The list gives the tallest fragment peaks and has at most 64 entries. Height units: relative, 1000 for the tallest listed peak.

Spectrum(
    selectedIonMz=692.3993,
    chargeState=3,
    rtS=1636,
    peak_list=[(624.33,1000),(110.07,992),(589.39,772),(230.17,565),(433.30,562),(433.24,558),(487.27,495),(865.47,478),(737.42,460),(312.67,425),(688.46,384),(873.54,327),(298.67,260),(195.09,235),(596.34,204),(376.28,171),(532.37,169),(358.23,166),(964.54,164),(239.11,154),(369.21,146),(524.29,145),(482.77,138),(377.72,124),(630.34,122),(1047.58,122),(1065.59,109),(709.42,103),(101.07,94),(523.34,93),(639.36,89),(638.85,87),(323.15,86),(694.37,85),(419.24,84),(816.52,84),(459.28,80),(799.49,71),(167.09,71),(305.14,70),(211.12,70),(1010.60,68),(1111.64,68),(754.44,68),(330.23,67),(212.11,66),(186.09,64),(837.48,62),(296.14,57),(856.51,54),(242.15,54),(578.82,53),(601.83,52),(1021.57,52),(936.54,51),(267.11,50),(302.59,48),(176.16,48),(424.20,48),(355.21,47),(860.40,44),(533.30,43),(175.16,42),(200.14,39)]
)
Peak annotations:
m/z 101.07: Imm-Q
m/z 110.07: Imm-H
m/z 167.09: internal-HG-28
m/z 186.09: internal-GQ
m/z 195.09: internal-HG
m/z 211.12: internal-TH-28
m/z 230.17: whole tag
m/z 239.11: internal-TH
m/z 242.15: internal-IQ
m/z 267.11: internal-EH
m/z 296.14: internal-THG
m/z 312.67: b3^2+
m/z 323.15: internal-HGQ
m/z 330.23: a1
m/z 358.23: b1
m/z 369.21: b4^2+
m/z 376.28: y1
m/z 424.20: internal-THGQ
m/z 433.24: b5^2+
m/z 433.30: y2
m/z 459.28: a2
m/z 482.77: b6^2+
m/z 487.27: b2
m/z 524.29: b7-18^2+
m/z 532.37: y3
m/z 533.30: b7^2+
m/z 589.39: y4
m/z 596.34: a3
m/z 601.83: b8^2+
m/z 624.33: b3
m/z 630.34: b9^2+
m/z 688.46: y5
m/z 694.37: b10^2+
m/z 709.42: a4
m/z 737.42: b4
m/z 799.49: y6-17
m/z 816.52: y6
m/z 837.48: a5
m/z 856.51: y7-17
m/z 865.47: b5
m/z 873.54: y7
m/z 936.54: a6
m/z 964.54: b6
m/z 1010.60: y8
m/z 1047.58: b7-18
m/z 1065.59: b7
m/z 1111.64: y9
Best hit: [+229.1629]-QEHIQVTHGQVGVGK[+229.1629] [99%]
Error: +3.4 ppm; Intensity explained: 89%; Bonds covered: 14 of 14; Taxon: Mus musculus

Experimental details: The sample is from Mus musculus. Sample conditions: material: skeletal muscle. Peptides were generated by digestion with trypsin. Measured on Q Exactive HF.